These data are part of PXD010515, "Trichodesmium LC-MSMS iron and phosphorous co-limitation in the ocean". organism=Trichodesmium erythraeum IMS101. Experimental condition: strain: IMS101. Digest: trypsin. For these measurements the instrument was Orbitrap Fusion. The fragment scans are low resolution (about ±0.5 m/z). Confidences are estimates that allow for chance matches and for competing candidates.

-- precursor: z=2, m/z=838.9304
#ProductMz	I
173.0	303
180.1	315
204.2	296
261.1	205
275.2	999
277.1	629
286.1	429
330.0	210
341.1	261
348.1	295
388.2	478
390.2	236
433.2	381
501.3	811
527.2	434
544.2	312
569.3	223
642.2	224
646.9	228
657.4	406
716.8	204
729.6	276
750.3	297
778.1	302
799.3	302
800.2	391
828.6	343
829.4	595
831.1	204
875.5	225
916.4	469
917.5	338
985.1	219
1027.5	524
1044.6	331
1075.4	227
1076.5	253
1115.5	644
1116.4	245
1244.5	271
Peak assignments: {"y2": 204.2, "y3": 275.2, "y4": 388.2, "y5": 501.3, "y7": 657.4, "y9": 829.4, "y10": 916.4, "y11": 1044.6, "y12": 1115.5, "y13": 1244.5, "b2": 173.0, "b3": 286.1, "b4": 433.2, "b5-H2O": 544.2, "y10 13C": 917.5, "y12 13C": 1116.4}
Candidates:
* TAIM(+15.99)EAQSGDGVLIAGK - 99%
Modified residues: oxidation on M4
Elemental formula: C70H121N19O26S
Calculated monoisotopic mass: 1675.8451 Da
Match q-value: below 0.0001
Protein's organism: Trichodesmium erythraeum
Precursor neutral mass: 1675.846 Da